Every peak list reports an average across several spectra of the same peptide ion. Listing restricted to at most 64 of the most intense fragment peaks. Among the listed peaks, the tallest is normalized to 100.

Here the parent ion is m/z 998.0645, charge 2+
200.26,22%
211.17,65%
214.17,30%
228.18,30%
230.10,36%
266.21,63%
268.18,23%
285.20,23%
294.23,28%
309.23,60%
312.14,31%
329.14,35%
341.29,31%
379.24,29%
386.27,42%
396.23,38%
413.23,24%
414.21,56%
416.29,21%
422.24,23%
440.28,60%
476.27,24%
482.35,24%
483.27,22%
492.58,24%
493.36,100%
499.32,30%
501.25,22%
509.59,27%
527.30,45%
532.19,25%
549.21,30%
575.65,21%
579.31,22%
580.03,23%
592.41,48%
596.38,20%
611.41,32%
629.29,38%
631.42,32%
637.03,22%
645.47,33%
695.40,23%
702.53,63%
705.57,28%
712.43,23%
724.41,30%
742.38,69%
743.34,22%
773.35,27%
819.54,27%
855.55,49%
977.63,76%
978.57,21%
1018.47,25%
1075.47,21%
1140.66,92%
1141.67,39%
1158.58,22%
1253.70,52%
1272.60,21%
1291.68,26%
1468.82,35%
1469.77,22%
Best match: LPTQSSQLYGTNLVNLL[Label:13C(6)]K, 99%
Mods: a heavy SILAC label on L17
Chemical formula: C83[13C]6H149N23O28
Calculated monoisotopic mass: 1994.1144 Da
Share of listed intensity explained: 54%
Backbone bonds with an ion: 14 of 17
Protein: NAD(P) transhydrogenase subunit alpha (pntA, P07001)
Residues: 319-336
Peaks accounted for:
- 211.17: b2
- 266.21: y2
- 294.23: b3-H2O
- 312.14: b3
- 379.24: y3
- 422.24: b4-H2O
- 440.28: b4
- 476.27: y4-NH3
- 493.36: y4
- 499.32: a5
- 527.30: b5
- 592.41: y5
- 596.38: b6-H2O
- 705.57: y6
- 724.41: b7-H2O
- 742.38: b7
- 743.34: b7 M+1
- 819.54: y7
- 855.55: b8
- 977.63: y9
- 978.57: y9 M+1
- 1018.47: b9
- 1075.47: b10
- 1140.66: y10
- 1141.67: y10 M+1
- 1158.58: b11-H2O
- 1253.70: y11
- 1272.60: b12-H2O
- 1468.82: y13
- 1469.77: y13 M+1

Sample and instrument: Sample species: Escherichia coli. Fragmented using HCD. Fragment tolerance: 0.5 m/z.